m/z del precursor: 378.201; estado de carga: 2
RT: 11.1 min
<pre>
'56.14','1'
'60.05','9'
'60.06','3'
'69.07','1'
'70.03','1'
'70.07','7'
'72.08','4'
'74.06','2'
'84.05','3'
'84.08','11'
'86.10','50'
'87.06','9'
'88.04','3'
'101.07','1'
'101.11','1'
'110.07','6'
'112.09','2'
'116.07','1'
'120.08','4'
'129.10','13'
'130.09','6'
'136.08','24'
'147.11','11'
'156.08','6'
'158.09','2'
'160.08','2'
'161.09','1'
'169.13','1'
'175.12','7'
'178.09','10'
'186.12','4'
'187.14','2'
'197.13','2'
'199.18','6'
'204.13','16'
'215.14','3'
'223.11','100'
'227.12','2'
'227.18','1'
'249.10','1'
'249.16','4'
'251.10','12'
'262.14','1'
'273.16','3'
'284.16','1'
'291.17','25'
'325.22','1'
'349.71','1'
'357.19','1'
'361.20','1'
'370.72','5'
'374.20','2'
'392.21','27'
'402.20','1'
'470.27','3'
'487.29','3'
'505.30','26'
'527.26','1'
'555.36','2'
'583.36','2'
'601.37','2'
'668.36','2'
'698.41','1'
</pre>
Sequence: SYITSGK
Conf.: 99%
Other candidates: -
Mods: none; Chemical formula: C33H54N8O12; Explained intensity: 75%; Bond coverage: 6 of 6; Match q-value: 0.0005; Observed mass: 754.387 Da
Interpreted peaks: 147.11 (y1), 204.13 (y2), 291.17 (y3), 392.21 (y4), 505.30 (y5), 668.36 (y6), 251.10 (b2), 129.10 (y1-H2O), 130.09 (y1-NH3), 186.12 (y2-H2O), 273.16 (y3-H2O), 374.20 (y4-H2O), 487.29 (y5-H2O), 60.05 (a1), 223.11 (a2), 187.14 (internal IT-CO), 197.13 (internal IT-H2O), 215.14 (internal IT), 74.06 (T immonium), 84.08 (K-NH3 immonium), 86.10 (L/I immonium), 101.11 (K immonium), 136.08 (Y immonium)

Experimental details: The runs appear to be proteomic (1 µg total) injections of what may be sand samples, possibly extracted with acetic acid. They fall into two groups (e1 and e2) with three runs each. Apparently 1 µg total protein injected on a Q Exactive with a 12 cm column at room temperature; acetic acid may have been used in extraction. Protease used: trypsin. Ions fragmented via HCD.